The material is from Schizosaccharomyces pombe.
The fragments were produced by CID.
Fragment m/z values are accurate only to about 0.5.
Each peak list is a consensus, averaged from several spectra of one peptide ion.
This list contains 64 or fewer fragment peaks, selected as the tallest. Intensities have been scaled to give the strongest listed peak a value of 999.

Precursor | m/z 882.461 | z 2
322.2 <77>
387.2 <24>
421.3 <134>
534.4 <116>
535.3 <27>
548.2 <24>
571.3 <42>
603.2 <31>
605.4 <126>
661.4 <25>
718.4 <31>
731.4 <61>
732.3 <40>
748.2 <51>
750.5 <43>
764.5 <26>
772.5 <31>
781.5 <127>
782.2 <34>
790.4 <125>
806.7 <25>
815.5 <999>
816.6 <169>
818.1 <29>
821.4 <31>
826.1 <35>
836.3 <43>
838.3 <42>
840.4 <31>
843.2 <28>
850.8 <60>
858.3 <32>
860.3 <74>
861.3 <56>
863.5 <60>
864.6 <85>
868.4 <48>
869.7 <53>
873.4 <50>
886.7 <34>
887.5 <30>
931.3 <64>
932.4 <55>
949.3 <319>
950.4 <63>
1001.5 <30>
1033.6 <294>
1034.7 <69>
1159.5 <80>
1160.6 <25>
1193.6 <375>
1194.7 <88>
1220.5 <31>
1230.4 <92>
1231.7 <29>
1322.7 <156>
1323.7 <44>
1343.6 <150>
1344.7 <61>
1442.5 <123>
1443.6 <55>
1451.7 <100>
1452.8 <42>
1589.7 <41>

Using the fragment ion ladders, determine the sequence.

Precursor m/z 882.461 at 2+ works out to 1762.907 Da neutral mass.

y series read C-terminus first; origin at water plus a proton (19.018):
y2 322.2: +303.2 = a gap that fits F + R, or M(+15.99) + R (order open)
y3 421.3: +99.1 = V
y4 534.4: +113.1 = L/I
y5 605.4: +71.0 = A
y6 718.4: +113.0 = L/I
y7 815.5: +97.1 = P
y9 1033.6: +218.1 = a gap that fits A + F, or A + M(+15.99), or C + D, or M + S (order open)
y? 1193.6: +160.0 = a gap that fits C + G (order open)
y? 1322.7: +129.1 = E
y? 1451.7: +129.0 = E
End of the y ladder to MH+: 312.2 = a gap consistent with R + R

b series, read from the N-terminus, beginning at a proton (1.007):
b? 571.3: +570.3 = a gap, not read here
b? 731.4: +160.1 = a gap that fits C + G (order open)
b? 949.3: +217.9 = a gap that fits A + F, or A + M(+15.99), or C + D, or M + S (order open)
b? 1159.5: +210.2 = a gap that fits L/I + P (order open)
b? 1230.4: +70.9 = A
b? 1343.6: +113.2 = L/I
b? 1589.7: +246.1 = a gap that fits D + M, or F + V, or M(+15.99) + V (order open)
Between the last b ion and the whole peptide (MH+ - H2O): 156.2 = R

Across the two ladders, b 1589.7 to the complement of y 322.2: 147.0 = F

Partial sequence: {312.2}EE{160.1}{217.9}PLALVFR. Leu and Ile weigh the same, so both are written L.

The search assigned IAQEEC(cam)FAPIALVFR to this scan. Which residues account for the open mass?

The gap of 312.2 is IAQ, calculated 312.180.
The gap of 160.1 is C(cam), calculated 160.031.
The gap of 217.9 is FA, calculated 218.106.
The peptide's calculated mass is 1762.908 Da.

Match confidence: 0.99
Interpreted peaks:
m/z 815.5: y7
m/z 1193.6: y10
m/z 949.3: b8
m/z 1033.6: y9
m/z 816.6: y7 iso1
m/z 1322.7: y11
m/z 1343.6: b12
m/z 421.3: y3
m/z 781.5: y13-H2O²⁺
m/z 605.4: y5
m/z 790.4: y13²⁺
m/z 534.4: y4
m/z 1451.7: y12
m/z 1230.4: b11
m/z 1194.7: y10 iso1
m/z 1159.5: b10
m/z 322.2: y2
m/z 860.3: b7-H2O
m/z 1034.7: y9 iso1
m/z 931.3: b8-H2O
m/z 950.4: b8 iso1
m/z 731.4: b6
m/z 1344.7: b12 iso1
m/z 873.4: prec-H2O²⁺
m/z 1323.7: y11 iso1
m/z 1452.8: y12 iso1
m/z 571.3: b5
m/z 1589.7: b14
m/z 826.1: y14²⁺
m/z 718.4: y6
m/z 535.3: y4 iso1
m/z 1160.6: b10 iso1